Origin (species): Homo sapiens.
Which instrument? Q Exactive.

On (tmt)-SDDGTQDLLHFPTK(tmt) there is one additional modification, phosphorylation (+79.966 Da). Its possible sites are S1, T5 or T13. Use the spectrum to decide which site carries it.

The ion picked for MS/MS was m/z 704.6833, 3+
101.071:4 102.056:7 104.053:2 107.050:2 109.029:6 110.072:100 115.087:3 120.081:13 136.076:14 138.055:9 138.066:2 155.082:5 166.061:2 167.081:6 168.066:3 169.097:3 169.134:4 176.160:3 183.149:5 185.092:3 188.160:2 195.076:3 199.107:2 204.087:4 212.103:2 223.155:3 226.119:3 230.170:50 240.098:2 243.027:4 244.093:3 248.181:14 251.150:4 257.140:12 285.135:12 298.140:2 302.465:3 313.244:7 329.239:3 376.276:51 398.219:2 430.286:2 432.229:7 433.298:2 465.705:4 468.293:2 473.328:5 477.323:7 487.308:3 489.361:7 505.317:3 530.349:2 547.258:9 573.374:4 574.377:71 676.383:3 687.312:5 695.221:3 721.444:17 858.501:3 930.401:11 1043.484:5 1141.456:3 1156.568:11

Assigned site T5: (tmt)-SDDGT(ph)QDLLHFPTK(tmt). Take b2 at 432.229 and b3 at 547.258: this evidence fits T5 and not S1. The modification must be on T5, not on T13, to fit y2 at 477.323, y3 at 574.377 and y4 at 721.444.

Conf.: very strong, 99%
Peak assignments:
101.071 → imm. Q
110.072 → imm. H
120.081 → imm. F
199.107 → internal-PT
223.155 → internal-LH-28
230.170 → intact tag
244.093 → internal-QD
251.150 → internal-LH
257.140 → internal-HF-28
285.135 → internal-HF
376.276 → y1
398.219 → internal-LHF
432.229 → b2
477.323 → y2
547.258 → b3
574.377 → y3
687.312 → b5-98
721.444 → y4
858.501 → y5
930.401 → b7-98
1043.484 → b8-98
1141.456 → b8
1156.568 → b9-98